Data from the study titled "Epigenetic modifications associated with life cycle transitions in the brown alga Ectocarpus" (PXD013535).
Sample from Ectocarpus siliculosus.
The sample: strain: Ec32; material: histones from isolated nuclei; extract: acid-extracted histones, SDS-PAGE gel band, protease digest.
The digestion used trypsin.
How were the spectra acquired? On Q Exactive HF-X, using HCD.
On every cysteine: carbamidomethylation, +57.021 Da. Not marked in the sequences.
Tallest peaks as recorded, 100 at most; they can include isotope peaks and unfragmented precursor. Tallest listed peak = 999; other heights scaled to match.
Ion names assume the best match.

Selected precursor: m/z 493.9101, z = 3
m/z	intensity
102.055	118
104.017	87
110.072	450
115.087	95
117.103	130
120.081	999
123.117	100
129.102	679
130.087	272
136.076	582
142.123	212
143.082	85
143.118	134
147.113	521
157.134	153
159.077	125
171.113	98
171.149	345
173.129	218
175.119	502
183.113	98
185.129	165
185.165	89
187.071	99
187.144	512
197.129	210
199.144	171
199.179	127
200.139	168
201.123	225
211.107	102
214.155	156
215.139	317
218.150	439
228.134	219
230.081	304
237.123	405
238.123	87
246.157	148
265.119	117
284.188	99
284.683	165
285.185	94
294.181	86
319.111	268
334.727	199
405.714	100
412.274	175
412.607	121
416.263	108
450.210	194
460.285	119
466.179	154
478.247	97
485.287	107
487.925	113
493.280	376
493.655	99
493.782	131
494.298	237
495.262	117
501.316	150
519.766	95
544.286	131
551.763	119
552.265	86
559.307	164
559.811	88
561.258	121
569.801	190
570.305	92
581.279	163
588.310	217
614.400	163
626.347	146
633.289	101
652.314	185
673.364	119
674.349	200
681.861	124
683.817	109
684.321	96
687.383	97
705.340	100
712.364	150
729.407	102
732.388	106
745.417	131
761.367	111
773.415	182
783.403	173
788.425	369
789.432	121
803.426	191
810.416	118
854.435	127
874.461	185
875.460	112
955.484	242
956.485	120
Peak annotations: 102.055 immonium E | 110.072 immonium H | 129.102 y1-H2O | 130.087 y1-NH3 | 136.076 immonium Y | 147.113 y1 | 187.144 a2 | 197.129 b2-H2O | 200.139 y2-H2O | 201.123 y2-NH3 | 215.139 b2 | 218.150 y2 | 460.285 y4 | 478.247 y9(2+) | 519.766 y10-CH4SO(2+) | 551.763 y10(2+) | 552.265 y10(2+) 13C | 633.289 y11(2+) | 683.817 y12(2+) | 684.321 y12(2+) 13C | 712.364 y6 | 783.403 y7 | 854.435 y8 | 955.484 y9 | 956.485 y9 13C
Best candidate: ITYM[Oxidation]TAAHDLEAK - 99%
Modified residues: oxidation on M4 | Molecular formula: C64H102N16O22S | Precursor error: +0.6 ppm | Bonds covered: 10 of 12 | Species: Ectocarpus siliculosus | Neutral mass: 1478.708 Da